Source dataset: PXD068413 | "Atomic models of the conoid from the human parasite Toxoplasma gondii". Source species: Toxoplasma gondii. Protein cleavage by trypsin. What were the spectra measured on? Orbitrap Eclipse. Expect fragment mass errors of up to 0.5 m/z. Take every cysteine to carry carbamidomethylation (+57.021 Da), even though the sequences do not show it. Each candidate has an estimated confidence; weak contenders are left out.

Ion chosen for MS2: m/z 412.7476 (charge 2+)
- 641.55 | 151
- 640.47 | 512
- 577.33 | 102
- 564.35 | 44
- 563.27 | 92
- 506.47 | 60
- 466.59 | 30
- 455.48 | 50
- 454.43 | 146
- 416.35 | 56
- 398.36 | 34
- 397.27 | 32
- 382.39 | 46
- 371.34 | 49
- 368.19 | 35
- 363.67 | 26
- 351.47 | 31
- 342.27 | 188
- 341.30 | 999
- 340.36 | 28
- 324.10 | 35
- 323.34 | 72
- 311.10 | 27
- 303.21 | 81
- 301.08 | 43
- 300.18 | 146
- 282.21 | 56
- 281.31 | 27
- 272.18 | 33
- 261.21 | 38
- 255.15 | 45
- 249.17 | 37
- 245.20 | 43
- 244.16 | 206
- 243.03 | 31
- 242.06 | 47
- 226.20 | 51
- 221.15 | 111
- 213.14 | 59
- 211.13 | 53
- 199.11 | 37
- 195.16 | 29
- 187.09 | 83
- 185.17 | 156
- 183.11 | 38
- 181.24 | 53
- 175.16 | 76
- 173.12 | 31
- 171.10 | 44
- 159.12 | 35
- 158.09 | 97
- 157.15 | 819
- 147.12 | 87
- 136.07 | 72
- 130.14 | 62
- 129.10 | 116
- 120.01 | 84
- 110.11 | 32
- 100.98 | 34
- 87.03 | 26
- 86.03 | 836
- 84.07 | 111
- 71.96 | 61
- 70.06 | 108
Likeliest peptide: ALGELPPK (confidence 0.99)
Mods: none
Mass error: +0.4 ppm
Bond coverage: 5 of 7
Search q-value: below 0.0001
Protein's organism: Toxoplasma gondii
Stretches of unproven order: A1-L2, G3-E4
What each peak is: y1 (147.12), y2 (244.16), y3 (341.30), y4 (454.43), y6 (640.47), b2 (185.17), b4 (371.34), y1-H2O (129.10), y2-H2O (226.20), a2 (157.15), imm(P) (70.06), imm(L/I) (86.03), y4 M+1 (455.48), y6 M+1 (641.55)